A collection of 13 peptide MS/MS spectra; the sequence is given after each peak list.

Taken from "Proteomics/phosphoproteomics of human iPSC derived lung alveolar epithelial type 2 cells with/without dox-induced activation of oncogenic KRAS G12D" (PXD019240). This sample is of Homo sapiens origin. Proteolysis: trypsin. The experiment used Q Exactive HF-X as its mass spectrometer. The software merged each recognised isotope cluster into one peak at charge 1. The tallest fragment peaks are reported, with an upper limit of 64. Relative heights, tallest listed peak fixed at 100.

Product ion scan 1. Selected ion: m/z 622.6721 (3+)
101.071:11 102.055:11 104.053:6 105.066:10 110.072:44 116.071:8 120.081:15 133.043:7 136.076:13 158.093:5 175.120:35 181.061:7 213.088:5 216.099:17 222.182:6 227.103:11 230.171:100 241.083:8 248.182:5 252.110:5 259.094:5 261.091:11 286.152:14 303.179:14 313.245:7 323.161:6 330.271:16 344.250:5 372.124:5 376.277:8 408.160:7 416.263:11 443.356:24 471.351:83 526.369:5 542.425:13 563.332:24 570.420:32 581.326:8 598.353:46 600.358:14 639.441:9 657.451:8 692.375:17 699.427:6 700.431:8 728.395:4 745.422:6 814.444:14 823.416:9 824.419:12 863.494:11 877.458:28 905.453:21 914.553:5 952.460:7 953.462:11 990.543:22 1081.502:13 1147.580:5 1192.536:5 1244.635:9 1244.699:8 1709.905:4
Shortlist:
  K[+229.1629]LVSQEEMEFIQR (95%)
Mass error: +1.3 ppm
Matched intensity: 53%
Order taken from the database: K1-L2
Identified fragments:
- y1 +R, 175.12
- y2 +Q, 303.18
- y3 +I, 416.26
- y4 +F, 563.33
- y5 +E, 692.38
- y6 +M, 823.42
- y7 +E, 952.46
- y8 +E, 1081.50
- b2 +K[+229.1629]L, 471.35
- b3 +V, 570.42
- b4 +S, 657.45
- b6 +QE, 914.55
- y1-NH3, 158.09
- y2-NH3, 286.15
- y9-NH3, 1192.54
- b4-H2O, 639.44
- a1, 330.27
- a2, 443.36
- a3, 542.43
- internal-MEF, 408.16
- imm(Q), 101.07
- imm(E), 102.06
- imm(M), 104.05
- imm(F), 120.08
- intact tag, 230.17

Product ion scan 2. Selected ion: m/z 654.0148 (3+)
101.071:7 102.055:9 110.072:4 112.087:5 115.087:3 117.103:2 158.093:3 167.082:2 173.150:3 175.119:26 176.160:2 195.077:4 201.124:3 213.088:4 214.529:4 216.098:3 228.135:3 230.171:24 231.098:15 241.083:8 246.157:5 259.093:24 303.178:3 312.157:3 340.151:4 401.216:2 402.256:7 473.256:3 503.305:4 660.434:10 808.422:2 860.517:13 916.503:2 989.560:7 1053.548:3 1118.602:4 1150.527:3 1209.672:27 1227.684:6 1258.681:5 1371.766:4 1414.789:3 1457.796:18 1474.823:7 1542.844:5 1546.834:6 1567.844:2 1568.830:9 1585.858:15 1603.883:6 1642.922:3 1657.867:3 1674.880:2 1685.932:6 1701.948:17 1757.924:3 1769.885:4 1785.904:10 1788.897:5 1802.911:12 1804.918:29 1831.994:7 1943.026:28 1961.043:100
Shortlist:
  EEVQSLREEAEK[+229.1629]QR (99%)
Mass error: +0.1 ppm
Matched intensity: 38%
Order taken from the database: V3-Q4, S5-R7, A10-E11
Identified fragments:
- y1 +R, 175.12
- y2 +Q, 303.18
- y3 +K[+229.1629], 660.43
- y5 +AE, 860.52
- y6 +E, 989.56
- y7 +E, 1118.60
- y10 +SLR, 1474.82
- y12 +VQ, 1701.95
- b2 +EE, 259.09
- b12, 1657.87
- y1-NH3, 158.09
- y10-NH3, 1457.80
- y11-NH3, 1585.86
- b2-H2O, 241.08
- b3-H2O, 340.15
- a1, 102.06
- a2, 231.10
- imm(Q), 101.07
- imm(R-NH3), 112.09
- intact tag, 230.17

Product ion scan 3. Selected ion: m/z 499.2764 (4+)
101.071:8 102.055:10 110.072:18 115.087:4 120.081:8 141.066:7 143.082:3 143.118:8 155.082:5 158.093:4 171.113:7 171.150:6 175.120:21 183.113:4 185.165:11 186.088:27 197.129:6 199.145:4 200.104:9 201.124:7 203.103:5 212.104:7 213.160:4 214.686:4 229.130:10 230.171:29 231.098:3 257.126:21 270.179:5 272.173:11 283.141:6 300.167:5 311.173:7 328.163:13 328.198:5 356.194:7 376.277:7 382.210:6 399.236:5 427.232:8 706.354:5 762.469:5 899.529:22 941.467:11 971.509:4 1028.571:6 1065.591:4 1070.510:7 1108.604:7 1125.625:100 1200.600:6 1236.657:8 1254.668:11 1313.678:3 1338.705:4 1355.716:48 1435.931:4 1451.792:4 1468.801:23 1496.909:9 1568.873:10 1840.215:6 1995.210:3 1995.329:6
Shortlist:
  AGGAAVVITEPEHTK[+229.1629]ER (99%)
Mass error: -1.5 ppm
Matched intensity: 72%
Order taken from the database: A1-G3, T14-E16
Identified fragments:
- y1 +R, 175.12
- y4 +TK[+229.1629]E, 762.47
- y5 +H, 899.53
- y6 +E, 1028.57
- y7 +P, 1125.63
- y8 +E, 1254.67
- y9 +T, 1355.72
- y10 +I, 1468.80
- b3 +AGG, 186.09
- b4 +A, 257.13
- b5 +A, 328.16
- b6 +V, 427.23
- y7-NH3, 1108.60
- y8-H2O, 1236.66
- a2, 101.07
- a3, 158.09
- a4, 229.13
- a5, 300.17
- a6, 399.24
- internal-AA-CO, 115.09
- internal-AA, 143.08
- internal-AV-CO, 143.12
- internal-AV, 171.11
- internal-VV-CO, 171.15
- internal-VI-CO, 185.17
- internal-VV, 199.15
- internal-GAA, 200.10
- internal-TE-CO, 203.10
- internal-VI, 213.16
- internal-TE, 231.10
- imm(E), 102.06
- imm(H), 110.07
- intact tag, 230.17

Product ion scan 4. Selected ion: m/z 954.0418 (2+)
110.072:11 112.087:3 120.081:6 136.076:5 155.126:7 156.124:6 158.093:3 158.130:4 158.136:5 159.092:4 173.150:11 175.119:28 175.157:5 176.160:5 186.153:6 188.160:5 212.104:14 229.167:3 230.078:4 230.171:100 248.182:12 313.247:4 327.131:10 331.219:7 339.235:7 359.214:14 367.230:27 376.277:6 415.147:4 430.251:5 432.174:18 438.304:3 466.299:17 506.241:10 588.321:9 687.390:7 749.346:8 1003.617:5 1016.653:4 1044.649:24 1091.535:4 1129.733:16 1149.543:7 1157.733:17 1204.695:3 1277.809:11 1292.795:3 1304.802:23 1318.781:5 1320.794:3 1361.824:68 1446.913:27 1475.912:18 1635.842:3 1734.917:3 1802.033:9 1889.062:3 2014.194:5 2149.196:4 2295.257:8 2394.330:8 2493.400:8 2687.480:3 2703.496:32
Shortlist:
  [+229.1629]-EAGTVK[+229.1629]LFGLPNDS isolated at M+1 (99%)
Matched intensity: 47%
Order taken from the database: G3-T4, P11-S14
Identified fragments:
- y4, 432.17
- y7 +FGL, 749.35
- b1 +[+229.1629]-E, 359.21
- b2 +A, 430.25
- b4 +GT, 588.32
- b5 +V, 687.39
- b6 +K[+229.1629], 1044.65
- b7 +L, 1157.73
- b8 +F, 1304.80
- b9 +G, 1361.82
- y4-NH3, 415.15
- a1, 331.22
- a6, 1016.65
- a7, 1129.73
- internal-PND, 327.13
- imm(F), 120.08
- intact tag, 230.17

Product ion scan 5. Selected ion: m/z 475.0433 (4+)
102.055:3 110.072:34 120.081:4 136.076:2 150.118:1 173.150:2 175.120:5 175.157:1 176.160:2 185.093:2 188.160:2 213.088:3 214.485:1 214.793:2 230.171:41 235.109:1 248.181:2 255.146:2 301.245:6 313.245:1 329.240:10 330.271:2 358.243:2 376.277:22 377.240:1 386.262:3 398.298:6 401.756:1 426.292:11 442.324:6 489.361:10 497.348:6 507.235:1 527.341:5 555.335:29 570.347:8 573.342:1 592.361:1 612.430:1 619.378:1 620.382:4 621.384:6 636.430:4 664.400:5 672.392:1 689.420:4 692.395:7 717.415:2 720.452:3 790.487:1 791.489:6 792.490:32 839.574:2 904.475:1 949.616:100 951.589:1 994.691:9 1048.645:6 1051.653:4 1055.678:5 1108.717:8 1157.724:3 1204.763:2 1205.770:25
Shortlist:
  [+229.1629]-PVEHPDK[+229.1629]FLK[+229.1629] (99%)
Mass error: -0.0 ppm
Matched intensity: 48%
Order taken from the database: P1-V2
Identified fragments:
- y1 +K[+229.1629], 376.28
- y2 +L, 489.36
- y3 +F, 636.43
- y4²⁺ +K[+229.1629], 497.35
- y5 +D, 1108.72
- y6 +P, 1205.77
- b2 +[+229.1629]-PV, 426.29
- b3 +E, 555.34
- b4 +H, 692.40
- b6 +PD, 904.48
- a2, 398.30
- a3, 527.34
- a4, 664.40
- internal-PDK[+229.1629], 570.35
- internal-PDK[+229.1629]F, 717.42
- imm(E), 102.06
- imm(H), 110.07
- imm(F), 120.08
- intact tag, 230.17

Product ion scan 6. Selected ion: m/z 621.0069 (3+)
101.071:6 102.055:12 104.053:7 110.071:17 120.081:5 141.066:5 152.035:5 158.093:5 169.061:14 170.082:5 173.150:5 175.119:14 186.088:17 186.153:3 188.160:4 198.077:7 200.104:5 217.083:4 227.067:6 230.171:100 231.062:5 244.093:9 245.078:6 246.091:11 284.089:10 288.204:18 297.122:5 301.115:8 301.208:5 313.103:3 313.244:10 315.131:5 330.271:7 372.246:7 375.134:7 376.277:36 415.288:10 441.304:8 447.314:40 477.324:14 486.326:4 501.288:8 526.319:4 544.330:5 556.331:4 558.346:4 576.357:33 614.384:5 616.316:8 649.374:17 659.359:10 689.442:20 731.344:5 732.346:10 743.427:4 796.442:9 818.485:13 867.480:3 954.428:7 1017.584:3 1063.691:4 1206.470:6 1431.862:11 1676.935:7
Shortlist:
  GQDEGK[+229.1629]AQELEAK[+229.1629] (99%)
Mass error: -0.3 ppm
Matched intensity: 53%
Order taken from the database: G1-Q2, G5-K6, A7-Q8
Identified fragments:
- y1 +K[+229.1629], 376.28
- y2 +A, 447.31
- y3 +E, 576.36
- y4 +L, 689.44
- y5 +E, 818.49
- y7 +AQ, 1017.58
- y9 +GK[+229.1629], 1431.86
- b2 +GQ, 186.09
- b3 +D, 301.12
- y3-H2O, 558.35
- b2-NH3, 169.06
- b3-NH3, 284.09
- a2, 158.09
- internal-GK[+229.1629]A, 486.33
- internal-EGK[+229.1629]-H2O, 526.32
- internal-EGK[+229.1629], 544.33
- internal-GK[+229.1629]AQ, 614.38
- internal-DEGK[+229.1629], 659.36
- imm(Q), 101.07
- imm(E), 102.06
- intact tag, 230.17

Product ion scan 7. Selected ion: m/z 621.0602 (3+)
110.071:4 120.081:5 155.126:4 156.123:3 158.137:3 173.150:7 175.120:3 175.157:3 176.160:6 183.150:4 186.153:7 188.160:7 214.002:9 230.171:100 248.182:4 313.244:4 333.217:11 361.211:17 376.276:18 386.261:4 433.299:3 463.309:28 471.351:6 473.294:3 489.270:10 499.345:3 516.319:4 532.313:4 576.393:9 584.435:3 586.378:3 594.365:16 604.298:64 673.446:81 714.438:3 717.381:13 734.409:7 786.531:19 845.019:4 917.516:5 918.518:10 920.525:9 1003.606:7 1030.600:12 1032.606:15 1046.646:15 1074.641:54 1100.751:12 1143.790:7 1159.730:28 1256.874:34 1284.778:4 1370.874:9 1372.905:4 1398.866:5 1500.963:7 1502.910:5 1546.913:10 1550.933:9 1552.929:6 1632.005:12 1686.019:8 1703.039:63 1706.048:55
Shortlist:
  [+229.1629]-MQDIK[+229.1629]LPLSK[+229.1629] isolated at M+1 (99%)
Matched intensity: 56%
Order taken from the database: none
Identified fragments:
- y1 +K[+229.1629], 376.28
- y2 +S, 463.31
- y3 +L, 576.39
- y4 +P, 673.45
- y5 +L, 786.53
- y6 +K[+229.1629], 1143.79
- y7 +I, 1256.87
- b1 +[+229.1629]-M, 361.21
- b2 +Q, 489.27
- b3 +D, 604.30
- b4 +I, 717.38
- b5 +K[+229.1629], 1074.64
- b6²⁺ +L, 594.37
- b7 +P, 1284.78
- a1, 333.22
- a5, 1046.65
- internal-IK[+229.1629], 471.35
- internal-IK[+229.1629]L, 584.44
- internal-DIK[+229.1629], 586.38
- internal-QDIK[+229.1629], 714.44
- intact tag, 230.17

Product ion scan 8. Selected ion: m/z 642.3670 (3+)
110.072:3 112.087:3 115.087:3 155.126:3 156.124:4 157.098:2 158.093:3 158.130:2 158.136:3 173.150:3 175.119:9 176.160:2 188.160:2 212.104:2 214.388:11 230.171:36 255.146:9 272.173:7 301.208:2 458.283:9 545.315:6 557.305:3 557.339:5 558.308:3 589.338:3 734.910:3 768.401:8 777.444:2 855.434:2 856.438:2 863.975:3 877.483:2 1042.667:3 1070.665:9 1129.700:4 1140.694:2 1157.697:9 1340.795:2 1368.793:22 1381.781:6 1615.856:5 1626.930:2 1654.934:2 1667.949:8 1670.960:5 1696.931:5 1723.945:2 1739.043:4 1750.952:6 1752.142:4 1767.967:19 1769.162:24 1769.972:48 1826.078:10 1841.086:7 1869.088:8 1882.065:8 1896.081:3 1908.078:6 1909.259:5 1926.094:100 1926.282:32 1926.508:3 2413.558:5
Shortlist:
  [+229.1629]-K[+100.0160]SPAK[+229.1629]SPNPSTPR (90%)
Mass error: +0.4 ppm
Matched intensity: 27%
Order taken from the database: P3-K5, P7-N8, P9-T11
Identified fragments:
- y1 +R, 175.12
- y2 +P, 272.17
- y5 +PST, 557.31
- y7 +PN, 768.40
- y8 +S, 855.43
- b1 +[+229.1629]-K[+100.0160], 458.28
- b2 +S, 545.32
- b5 +PAK[+229.1629], 1070.67
- b6 +S, 1157.70
- b8 +PN, 1368.79
- y1-NH3, 158.09
- y2-NH3, 255.15
- a5, 1042.67
- a6, 1129.70
- a8, 1340.80
- imm(R-NH3), 112.09
- intact tag, 230.17

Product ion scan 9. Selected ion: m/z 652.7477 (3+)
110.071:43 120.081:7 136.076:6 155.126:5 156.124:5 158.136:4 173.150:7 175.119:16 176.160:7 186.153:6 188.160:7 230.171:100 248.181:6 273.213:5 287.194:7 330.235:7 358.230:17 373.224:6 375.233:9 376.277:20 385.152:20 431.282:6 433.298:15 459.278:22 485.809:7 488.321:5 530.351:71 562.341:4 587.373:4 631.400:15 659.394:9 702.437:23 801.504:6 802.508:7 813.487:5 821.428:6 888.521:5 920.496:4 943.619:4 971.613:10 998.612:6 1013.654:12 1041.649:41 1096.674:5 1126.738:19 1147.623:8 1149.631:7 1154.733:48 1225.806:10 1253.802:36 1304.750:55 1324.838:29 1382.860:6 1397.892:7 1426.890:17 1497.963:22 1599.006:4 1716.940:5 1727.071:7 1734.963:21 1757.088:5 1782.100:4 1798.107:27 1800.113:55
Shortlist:
  [+229.1629]-GATPGK[+229.1629]ALVATPGK[+229.1629] isolated at M+1 (99%)
Matched intensity: 52%
Order taken from the database: P4-K6
Identified fragments:
- y1 +K[+229.1629], 376.28
- y2 +G, 433.30
- y3 +P, 530.35
- y4 +T, 631.40
- y5 +A, 702.44
- y6 +V, 801.50
- b1 +[+229.1629]-G, 287.19
- b2 +A, 358.23
- b3 +T, 459.28
- b6²⁺ +PGK[+229.1629], 485.81
- b7 +A, 1041.65
- b8 +L, 1154.73
- b9 +V, 1253.80
- b10 +A, 1324.84
- a2, 330.24
- a3, 431.28
- a7, 1013.65
- a8, 1126.74
- a9, 1225.81
- intact tag, 230.17
- y6 isotope, 802.51

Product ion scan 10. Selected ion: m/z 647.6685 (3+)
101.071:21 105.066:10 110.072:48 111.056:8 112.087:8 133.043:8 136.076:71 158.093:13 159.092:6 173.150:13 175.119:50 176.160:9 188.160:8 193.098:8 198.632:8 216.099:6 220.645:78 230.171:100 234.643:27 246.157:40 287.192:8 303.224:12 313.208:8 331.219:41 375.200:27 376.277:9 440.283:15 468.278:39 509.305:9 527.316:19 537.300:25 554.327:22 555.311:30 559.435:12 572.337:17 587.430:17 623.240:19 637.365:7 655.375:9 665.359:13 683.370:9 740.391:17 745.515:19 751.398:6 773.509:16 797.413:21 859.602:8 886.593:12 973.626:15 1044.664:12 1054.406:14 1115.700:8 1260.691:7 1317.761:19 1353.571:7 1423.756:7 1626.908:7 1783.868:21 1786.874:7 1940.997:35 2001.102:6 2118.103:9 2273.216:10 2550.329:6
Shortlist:
  [+229.1629]-K[+229.1629]WLSAASDC[+57.0215]C[+57.0215]QR isolated at M+1 (99%)
Matched intensity: 31%
Order taken from the database: S7-D8, C9-Q11
Identified fragments:
- y1 +R, 175.12
- y4 +C[+57.0215]C[+57.0215]Q, 623.24
- y9, 1054.41
- y11 +WL, 1353.57
- b1 +[+229.1629]-K[+229.1629], 587.43
- b2 +W, 773.51
- b3 +L, 886.59
- b4 +S, 973.63
- b5 +A, 1044.66
- b6 +A, 1115.70
- b8 +SD, 1317.76
- y1-NH3, 158.09
- a1, 559.44
- a2, 745.52
- imm(Q), 101.07
- imm(R-NH3), 112.09
- imm(C(cam)), 133.04
- imm(W), 159.09
- intact tag, 230.17

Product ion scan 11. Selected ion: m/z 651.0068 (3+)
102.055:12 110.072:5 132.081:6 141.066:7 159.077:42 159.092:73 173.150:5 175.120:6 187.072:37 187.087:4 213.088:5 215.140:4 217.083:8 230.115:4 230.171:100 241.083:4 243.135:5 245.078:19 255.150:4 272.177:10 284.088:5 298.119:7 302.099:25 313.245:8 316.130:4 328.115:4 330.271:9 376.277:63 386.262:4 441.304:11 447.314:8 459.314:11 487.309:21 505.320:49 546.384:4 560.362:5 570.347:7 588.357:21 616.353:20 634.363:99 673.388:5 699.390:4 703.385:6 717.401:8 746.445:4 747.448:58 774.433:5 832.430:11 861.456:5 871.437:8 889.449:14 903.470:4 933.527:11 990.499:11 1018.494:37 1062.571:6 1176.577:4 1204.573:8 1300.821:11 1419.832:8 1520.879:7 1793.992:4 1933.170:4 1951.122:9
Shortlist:
  DADETK[+229.1629]EWIEEK[+229.1629] (99%)
Mass error: -0.1 ppm
Matched intensity: 85%
Order taken from the database: D1-A2
Identified fragments:
- y1 +K[+229.1629], 376.28
- y2 +E, 505.32
- y3 +E, 634.36
- y4 +I, 747.45
- y5 +W, 933.53
- y6 +E, 1062.57
- y7 +K[+229.1629], 1419.83
- y8 +T, 1520.88
- b2 +DA, 187.07
- b3 +D, 302.10
- b6 +ETK[+229.1629], 889.45
- b7 +E, 1018.49
- b8 +W, 1204.57
- y2-H2O, 487.31
- y3-H2O, 616.35
- b3-H2O, 284.09
- b6-H2O, 871.44
- a2, 159.08
- a6, 861.46
- a7, 990.50
- a8, 1176.58
- internal-IE-CO, 215.14
- internal-DE-CO, 217.08
- internal-IE, 243.14
- internal-DE, 245.08
- internal-EW-H2O, 298.12
- internal-EW, 316.13
- internal-TK[+229.1629]-H2O, 441.30
- internal-TK[+229.1629], 459.31
- internal-ETK[+229.1629]-H2O, 570.35
- internal-ETK[+229.1629], 588.36
- internal-K[+229.1629]EW, 673.39
- internal-DETK[+229.1629], 703.39
- internal-ETK[+229.1629]E, 717.40
- internal-TK[+229.1629]EW, 774.43
- imm(E), 102.06
- imm(W), 159.09
- intact tag, 230.17

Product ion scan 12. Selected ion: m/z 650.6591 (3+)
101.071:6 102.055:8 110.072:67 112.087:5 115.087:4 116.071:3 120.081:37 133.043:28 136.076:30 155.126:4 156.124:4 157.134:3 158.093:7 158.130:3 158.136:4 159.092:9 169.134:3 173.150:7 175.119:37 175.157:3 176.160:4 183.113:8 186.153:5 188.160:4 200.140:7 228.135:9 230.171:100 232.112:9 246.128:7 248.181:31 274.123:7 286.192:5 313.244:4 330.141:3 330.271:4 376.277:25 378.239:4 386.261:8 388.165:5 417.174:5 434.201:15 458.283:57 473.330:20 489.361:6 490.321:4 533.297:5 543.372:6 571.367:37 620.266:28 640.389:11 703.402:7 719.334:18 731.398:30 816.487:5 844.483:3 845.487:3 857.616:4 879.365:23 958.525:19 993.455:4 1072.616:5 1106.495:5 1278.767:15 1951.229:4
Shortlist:
  [+229.1629]-K[+100.0160]LC[+57.0215]LNIC[+57.0215]VGESGDR (90%)
Mass error: +0.3 ppm
Matched intensity: 53%
Order taken from the database: G9-E10, S11-D13
Identified fragments:
- y1 +R, 175.12
- y4 +SGD, 434.20
- y6 +GE, 620.27
- y7 +V, 719.33
- y8 +C[+57.0215], 879.37
- y10 +NI, 1106.50
- b1 +[+229.1629]-K[+100.0160], 458.28
- b2 +L, 571.37
- b3 +C[+57.0215], 731.40
- b4 +L, 844.48
- b5 +N, 958.53
- y1-NH3, 158.09
- y3-NH3, 330.14
- y4-NH3, 417.17
- a2, 543.37
- a3, 703.40
- a4, 816.49
- internal-C[+57.0215]LN, 388.17
- imm(E), 102.06
- imm(R-NH3), 112.09
- imm(C(cam)), 133.04
- intact tag, 230.17
- b4 isotope, 845.49

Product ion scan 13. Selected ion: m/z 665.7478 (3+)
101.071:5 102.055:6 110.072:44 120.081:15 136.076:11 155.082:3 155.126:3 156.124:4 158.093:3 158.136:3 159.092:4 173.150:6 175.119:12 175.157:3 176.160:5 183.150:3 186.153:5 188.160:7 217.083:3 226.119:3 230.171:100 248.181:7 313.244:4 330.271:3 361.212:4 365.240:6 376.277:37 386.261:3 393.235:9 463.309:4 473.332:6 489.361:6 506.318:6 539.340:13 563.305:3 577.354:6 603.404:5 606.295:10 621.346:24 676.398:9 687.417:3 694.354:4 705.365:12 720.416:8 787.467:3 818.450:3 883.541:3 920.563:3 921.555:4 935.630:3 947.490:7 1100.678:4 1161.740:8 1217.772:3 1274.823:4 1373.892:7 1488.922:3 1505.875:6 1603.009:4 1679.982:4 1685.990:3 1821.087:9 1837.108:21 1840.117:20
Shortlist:
  [+229.1629]-YLDVISNK[+229.1629]NIK[+229.1629] isolated at M+1 (99%)
Matched intensity: 43%
Order taken from the database: S6-K8
Identified fragments:
- y1 +K[+229.1629], 376.28
- y2 +I, 489.36
- y3 +N, 603.40
- y6 +SNK[+229.1629], 1161.74
- y7 +I, 1274.82
- y8 +V, 1373.89
- y9 +D, 1488.92
- b1 +[+229.1629]-Y, 393.24
- b2 +L, 506.32
- b3 +D, 621.35
- b4 +V, 720.42
- b9, 1505.88
- b8-H2O²⁺, 687.42
- a1, 365.24
- imm(Y), 136.08
- intact tag, 230.17